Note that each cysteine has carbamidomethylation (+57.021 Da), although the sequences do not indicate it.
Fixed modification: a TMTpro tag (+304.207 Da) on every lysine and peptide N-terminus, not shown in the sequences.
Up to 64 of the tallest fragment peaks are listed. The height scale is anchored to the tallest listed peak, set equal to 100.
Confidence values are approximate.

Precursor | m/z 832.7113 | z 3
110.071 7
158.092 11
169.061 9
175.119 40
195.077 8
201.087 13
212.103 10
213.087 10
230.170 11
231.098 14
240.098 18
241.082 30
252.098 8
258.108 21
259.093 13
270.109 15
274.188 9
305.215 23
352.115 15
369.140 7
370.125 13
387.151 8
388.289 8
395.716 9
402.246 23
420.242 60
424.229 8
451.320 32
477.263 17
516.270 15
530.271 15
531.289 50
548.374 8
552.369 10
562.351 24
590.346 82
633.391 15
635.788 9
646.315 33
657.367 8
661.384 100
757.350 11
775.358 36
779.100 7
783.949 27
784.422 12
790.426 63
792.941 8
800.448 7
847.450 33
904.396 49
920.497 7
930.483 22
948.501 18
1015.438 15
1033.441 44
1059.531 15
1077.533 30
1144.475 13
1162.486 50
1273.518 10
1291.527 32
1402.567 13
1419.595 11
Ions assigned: 158.092 = y1-NH3; 175.119 = y1; 201.087 = int(AE); 213.087 = int(TE-H2O); 231.098 = int(TE); 240.098 = int(EQ-H2O); 241.082 = int(EE-H2O); 258.108 = int(EQ); 259.093 = int(EE); 274.188 = y2; 305.215 = whole tag; 369.140 = int(EQE-H2O); 387.151 = int(EQE); 402.246 = y3; 420.242 = b1; 477.263 = b2; 531.289 = y4; 562.351 = a3; 590.346 = b3; 633.391 = a4; 646.315 = y5; 661.384 = b4; 757.350 = y6-H2O; 775.358 = y6; 790.426 = b5; 847.450 = b6; 904.396 = y7; 920.497 = a7; 930.483 = b7-H2O; 948.501 = b7; 1015.438 = y8-H2O; 1033.441 = y8; 1059.531 = b8-H2O; 1077.533 = b8; 1144.475 = y9-H2O; 1162.486 = y9; 1273.518 = y10-H2O; 1291.527 = y10; 1402.567 = y11-NH3; 1419.595 = y11
Best match: N[Deamidated]GLAEGTEQEEEEEDEQVR
ID confidence: 0.99
Elemental formula: C94[13C]7H159N25[15N]2O46
Monoisotopic mass: 2495.1108 Da
Precursor error: +0.5 ppm
Matched intensity: 80%
Protein match: N-alpha-acetyltransferase 30 (NAA30, Q147X3)

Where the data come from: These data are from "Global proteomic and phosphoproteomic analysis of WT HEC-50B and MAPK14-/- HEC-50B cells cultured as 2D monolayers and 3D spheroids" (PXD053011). Sample source (organism): Homo sapiens. Digest: trypsin. The instrument in this experiment was Orbitrap Exploris 480; ions were fragmented by HCD.